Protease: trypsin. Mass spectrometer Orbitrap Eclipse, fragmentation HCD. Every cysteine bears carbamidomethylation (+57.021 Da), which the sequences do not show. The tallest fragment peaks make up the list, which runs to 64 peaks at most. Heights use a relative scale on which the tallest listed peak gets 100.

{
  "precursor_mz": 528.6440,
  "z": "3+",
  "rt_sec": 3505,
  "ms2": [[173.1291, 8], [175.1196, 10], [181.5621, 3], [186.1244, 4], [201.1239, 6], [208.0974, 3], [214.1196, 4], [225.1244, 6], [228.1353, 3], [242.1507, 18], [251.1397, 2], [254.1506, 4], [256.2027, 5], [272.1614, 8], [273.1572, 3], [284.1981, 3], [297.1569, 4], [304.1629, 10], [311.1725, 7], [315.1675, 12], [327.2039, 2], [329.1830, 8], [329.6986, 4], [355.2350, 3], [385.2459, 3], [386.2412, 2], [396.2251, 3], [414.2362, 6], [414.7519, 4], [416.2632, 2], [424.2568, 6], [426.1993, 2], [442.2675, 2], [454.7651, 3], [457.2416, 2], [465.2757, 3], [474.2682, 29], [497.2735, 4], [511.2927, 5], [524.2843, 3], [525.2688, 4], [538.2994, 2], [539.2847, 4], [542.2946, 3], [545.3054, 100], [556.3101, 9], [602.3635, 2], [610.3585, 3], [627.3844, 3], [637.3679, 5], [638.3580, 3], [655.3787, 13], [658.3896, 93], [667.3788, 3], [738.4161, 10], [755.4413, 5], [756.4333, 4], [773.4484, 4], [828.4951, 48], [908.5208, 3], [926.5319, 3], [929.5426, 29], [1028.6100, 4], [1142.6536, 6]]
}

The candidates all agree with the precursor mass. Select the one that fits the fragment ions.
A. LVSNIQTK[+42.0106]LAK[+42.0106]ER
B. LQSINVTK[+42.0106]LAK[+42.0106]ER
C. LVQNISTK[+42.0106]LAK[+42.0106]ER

Option B: LQSINVTK[+42.0106]LAK[+42.0106]ER.

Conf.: 0.90
Fragment assignments: y1 (175.12), y2 (304.16), y3 (474.27), y4 (545.31), y4^2 (273.16), y5 (658.39), y5^2 (329.70), y6 (828.50), y6^2 (414.75), y7 (929.54), y7^2 (465.28), y8 (1028.61), y9 (1142.65), b2 (242.15), b3 (329.18), b4 (442.27), b5 (556.31), b6 (655.38), b7 (756.43), b8 (926.53), y3-NH3 (457.24), b2-NH3 (225.12), b3-H2O (311.17), b4-H2O (424.26), b5-H2O (538.30), b5-NH3 (539.28), b6-H2O (637.37), b6-NH3 (638.36), b7-H2O (738.42), b8-H2O (908.52), b8-H2O^2 (454.77), a6 (627.38), internal SI-CO (173.13), internal NV-CO (186.12), internal SI (201.12), internal NV (214.12), internal IN (228.14), internal TK[+42.0106]-H2O (254.15), internal K[+42.0106]L-CO (256.20), internal TK[+42.0106] (272.16), internal K[+42.0106]L (284.20), internal SIN-H2O (297.16), internal SIN (315.17), internal INV (327.20), internal K[+42.0106]LA (355.24), internal TK[+42.0106]L (385.25), internal SINV (414.24)